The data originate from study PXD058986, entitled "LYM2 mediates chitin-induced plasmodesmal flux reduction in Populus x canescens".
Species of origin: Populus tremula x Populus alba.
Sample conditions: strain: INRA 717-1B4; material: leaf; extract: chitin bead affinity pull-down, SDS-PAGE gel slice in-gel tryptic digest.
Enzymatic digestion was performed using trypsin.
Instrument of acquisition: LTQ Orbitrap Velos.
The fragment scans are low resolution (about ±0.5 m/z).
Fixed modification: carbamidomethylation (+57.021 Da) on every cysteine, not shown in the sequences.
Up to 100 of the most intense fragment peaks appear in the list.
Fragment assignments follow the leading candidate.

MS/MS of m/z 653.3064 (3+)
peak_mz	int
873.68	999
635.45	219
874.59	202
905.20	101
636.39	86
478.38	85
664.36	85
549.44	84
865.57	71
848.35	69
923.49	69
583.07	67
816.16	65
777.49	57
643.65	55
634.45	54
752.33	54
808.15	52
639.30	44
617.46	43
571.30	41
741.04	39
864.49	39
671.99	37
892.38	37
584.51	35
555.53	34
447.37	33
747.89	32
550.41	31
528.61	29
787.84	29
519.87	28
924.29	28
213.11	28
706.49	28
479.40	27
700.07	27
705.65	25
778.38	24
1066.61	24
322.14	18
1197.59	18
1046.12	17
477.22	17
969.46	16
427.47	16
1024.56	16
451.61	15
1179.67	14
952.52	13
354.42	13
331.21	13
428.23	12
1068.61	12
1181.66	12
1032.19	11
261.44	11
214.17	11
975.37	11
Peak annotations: no assignments
Suggested sequence: unassigned